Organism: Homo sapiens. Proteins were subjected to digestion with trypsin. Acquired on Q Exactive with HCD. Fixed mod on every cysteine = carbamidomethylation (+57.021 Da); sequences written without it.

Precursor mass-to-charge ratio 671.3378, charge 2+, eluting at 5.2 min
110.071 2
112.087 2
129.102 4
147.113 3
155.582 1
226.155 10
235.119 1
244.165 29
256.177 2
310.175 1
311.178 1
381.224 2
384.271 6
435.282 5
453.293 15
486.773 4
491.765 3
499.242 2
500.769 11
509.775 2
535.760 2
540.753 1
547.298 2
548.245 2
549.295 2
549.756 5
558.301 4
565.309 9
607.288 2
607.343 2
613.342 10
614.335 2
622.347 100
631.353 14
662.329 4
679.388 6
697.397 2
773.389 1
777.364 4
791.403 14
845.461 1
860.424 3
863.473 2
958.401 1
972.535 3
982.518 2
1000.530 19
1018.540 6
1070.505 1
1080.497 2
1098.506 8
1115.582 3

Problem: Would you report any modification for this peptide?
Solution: Yes, it is modified: phosphorylation on S4.

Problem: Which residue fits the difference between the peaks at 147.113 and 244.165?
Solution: That is a gap of 97.052, so it matches proline (P) (residue mass 97.053).

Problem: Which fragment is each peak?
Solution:
m/z 110.071: immonium H
m/z 112.087: immonium R-NH3
m/z 129.102: y1-H2O
m/z 147.113: y1
m/z 226.155: y2-H2O
m/z 235.119: int HP
m/z 244.165: y2
m/z 256.177: b2
m/z 381.224: y3
m/z 384.271: b3
m/z 453.293: b4-H3PO4
m/z 500.769: b9-H3PO4++
m/z 540.753: b9-H2O++
m/z 547.298: y5-H2O
m/z 548.245: int PEPSH
m/z 549.295: b10-H3PO4++
m/z 549.756: b9++
m/z 565.309: y5
m/z 622.347: prec-H3PO4++
m/z 662.329: prec-H2O++
m/z 679.388: b6-H3PO4
m/z 773.389: y7-H2O
m/z 777.364: b6
m/z 791.403: y7
m/z 860.424: y8-H3PO4
m/z 863.473: b8-H3PO4
m/z 958.401: y8
m/z 1000.530: b9-H3PO4
m/z 1070.505: a9
m/z 1080.497: b9-H2O
m/z 1098.506: b9

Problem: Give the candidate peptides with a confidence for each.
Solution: RVKS(ph)PEPSHPK
Assignment confidence: 99%

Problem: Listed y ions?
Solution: y1, y2, y3, y5, y7 and y8.

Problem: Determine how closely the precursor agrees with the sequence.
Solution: The calculated m/z comes out at 671.3374, for an error of +0.6 ppm.